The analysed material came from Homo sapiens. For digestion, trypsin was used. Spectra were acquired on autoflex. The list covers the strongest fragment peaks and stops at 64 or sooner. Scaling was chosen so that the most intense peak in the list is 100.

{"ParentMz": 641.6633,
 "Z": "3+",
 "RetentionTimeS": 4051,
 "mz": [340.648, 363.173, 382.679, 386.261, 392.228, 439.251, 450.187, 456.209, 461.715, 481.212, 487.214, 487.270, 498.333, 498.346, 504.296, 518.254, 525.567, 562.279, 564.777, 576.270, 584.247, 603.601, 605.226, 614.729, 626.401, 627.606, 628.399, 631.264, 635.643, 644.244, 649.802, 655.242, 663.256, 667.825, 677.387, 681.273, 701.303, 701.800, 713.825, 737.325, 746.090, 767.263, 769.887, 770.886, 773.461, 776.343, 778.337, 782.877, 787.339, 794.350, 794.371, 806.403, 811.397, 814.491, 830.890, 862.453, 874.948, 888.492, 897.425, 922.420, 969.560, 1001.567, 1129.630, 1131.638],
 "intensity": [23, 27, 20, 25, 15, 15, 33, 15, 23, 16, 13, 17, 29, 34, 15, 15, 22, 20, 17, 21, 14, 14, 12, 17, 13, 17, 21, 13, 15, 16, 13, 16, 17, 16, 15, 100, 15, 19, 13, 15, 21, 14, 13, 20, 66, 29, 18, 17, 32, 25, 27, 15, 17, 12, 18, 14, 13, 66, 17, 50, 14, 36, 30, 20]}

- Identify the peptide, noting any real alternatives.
  * PHQC[Carbamidomethyl]GTIQLDFQLPLR: almost certain

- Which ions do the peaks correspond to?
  {"b3": 363.173, "b8++": 461.715, "y4": 498.346, "b9++": 518.254, "y5": 626.401, "b6-H2O": 663.256, "b6": 681.273, "b13++": 769.887, "y6": 773.461, "b7-H2O": 776.343, "b7": 794.371, "b15++": 874.948, "y7": 888.492, "b8": 922.420, "y8": 1001.567, "y9": 1129.630}

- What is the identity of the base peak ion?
  The m/z 681.273 peak is b6, meaning the first 6 residues (PHQCGT), charge 1+.

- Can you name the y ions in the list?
  y4, y5, y6, y7, y8 and y9.

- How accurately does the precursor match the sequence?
  Calculation gives m/z 641.6684, hence an error of -7.9 ppm.